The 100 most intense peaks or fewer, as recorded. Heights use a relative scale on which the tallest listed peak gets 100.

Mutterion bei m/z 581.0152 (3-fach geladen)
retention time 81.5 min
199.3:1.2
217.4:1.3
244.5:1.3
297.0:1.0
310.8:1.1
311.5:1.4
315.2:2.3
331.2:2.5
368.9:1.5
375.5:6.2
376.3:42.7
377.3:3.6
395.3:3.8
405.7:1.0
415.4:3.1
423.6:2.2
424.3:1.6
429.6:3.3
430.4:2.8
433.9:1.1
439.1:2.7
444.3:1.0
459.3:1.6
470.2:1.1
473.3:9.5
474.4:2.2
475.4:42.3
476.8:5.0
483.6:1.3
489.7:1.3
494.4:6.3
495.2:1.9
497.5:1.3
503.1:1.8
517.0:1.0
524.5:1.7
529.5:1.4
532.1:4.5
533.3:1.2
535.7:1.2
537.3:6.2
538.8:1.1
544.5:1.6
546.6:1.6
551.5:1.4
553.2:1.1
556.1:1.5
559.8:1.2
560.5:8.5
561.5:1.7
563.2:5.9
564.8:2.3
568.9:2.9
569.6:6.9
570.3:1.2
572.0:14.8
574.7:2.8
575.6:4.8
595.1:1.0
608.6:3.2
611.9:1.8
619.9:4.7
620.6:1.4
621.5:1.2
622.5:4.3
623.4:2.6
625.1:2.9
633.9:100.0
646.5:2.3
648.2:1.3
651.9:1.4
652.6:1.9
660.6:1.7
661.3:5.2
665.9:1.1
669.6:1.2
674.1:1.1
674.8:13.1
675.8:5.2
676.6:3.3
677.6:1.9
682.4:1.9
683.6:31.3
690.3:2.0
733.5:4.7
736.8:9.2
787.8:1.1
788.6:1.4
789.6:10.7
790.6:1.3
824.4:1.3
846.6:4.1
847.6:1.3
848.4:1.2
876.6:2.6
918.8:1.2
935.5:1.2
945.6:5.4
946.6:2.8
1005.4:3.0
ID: [TMT6plex]-TVFVLSENFVK[TMT6plex], confident
Modifications: a TMT 6/10/11-plex tag on the N-terminus and a TMT 6/10/11-plex tag on K11
Calculated mass: 1740.0228 Da
Protein match: Toll-like receptor 2 (TLR2, O60603)
Neutral mass: 1740.024 Da
Stretches of unproven order: F3-L5, E7-N8
Fragment ions: 633.9 = b9(2+), 376.3 = y1, 475.4 = y2, 683.6 = b10(2+), 674.8 = b10-18(2+) or b10-17(2+), 789.6 = b5, 560.5 = b8(2+), 494.4 = b7-18(2+), 476.8 = y6(2+), 622.5 = y3, 395.3 = b5(2+), 377.3 = y1 M+1, 430.4 = b2, 876.6 = b6, 331.2 = b1, 790.6 = b5 M+1

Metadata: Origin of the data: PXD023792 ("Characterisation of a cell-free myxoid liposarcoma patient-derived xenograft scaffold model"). The origin of the sample is Homo sapiens. The sample: material: decellularised tumour scaffold; clinical group: myxoid liposarcoma. Proteins were subjected to digestion with trypsin. Fragmentation was carried out by CID, with Orbitrap Fusion as the instrument. Expect fragment mass errors of up to 0.5 m/z.